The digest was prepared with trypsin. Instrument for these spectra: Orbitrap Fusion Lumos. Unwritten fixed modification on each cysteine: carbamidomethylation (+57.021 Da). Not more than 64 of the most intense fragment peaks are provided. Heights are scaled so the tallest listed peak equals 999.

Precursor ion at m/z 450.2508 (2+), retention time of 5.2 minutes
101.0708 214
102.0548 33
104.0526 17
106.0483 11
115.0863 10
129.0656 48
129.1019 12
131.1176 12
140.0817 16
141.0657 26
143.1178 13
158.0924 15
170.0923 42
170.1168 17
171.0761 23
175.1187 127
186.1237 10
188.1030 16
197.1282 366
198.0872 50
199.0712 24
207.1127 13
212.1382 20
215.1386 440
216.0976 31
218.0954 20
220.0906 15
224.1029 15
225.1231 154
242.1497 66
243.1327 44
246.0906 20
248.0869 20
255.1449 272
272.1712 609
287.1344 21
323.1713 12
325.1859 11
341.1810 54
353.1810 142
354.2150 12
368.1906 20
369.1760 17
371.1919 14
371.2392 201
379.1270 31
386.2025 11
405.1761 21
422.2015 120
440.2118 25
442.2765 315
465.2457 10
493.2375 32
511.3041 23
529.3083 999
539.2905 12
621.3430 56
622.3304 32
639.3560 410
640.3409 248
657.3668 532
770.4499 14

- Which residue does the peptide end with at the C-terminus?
  Arginine, i.e. R.

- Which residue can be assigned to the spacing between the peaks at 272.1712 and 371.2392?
  Spacing 99.0680 -> valine (V), residue mass 99.0684.

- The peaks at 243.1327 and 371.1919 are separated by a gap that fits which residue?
  Measured gap 128.0592 versus residue mass 128.0586: a match to glutamine (Q).

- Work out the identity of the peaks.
  175.1187 y1, 272.1712 y2, 371.2392 y3, 442.2765 y4, 529.3083 y5, 657.3668 y6, 770.4499 y7, 243.1327 b2, 371.1919 b3, 158.0924 y1-NH3, 255.1449 y2-NH3, 354.2150 y3-NH3, 639.3560 y6-H2O, 640.3409 y6-NH3, 225.1231 b2-H2O, 353.1810 b3-H2O, 440.2118 b4-H2O, 102.0548 a1, 215.1386 a2, 188.1030 int QS-CO, 197.1282 int VP, 198.0872 int QS-H2O, 216.0976 int QS, 242.1497 int LQ, 287.1344 int QSA, 386.2025 int QSAV, 101.0708 Q immonium

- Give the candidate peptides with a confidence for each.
  ELQSAVPR - 99%

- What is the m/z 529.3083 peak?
  The peak at m/z 529.3083 is the ion y5, which here means the last 5 residues (SAVPR), charge 1+.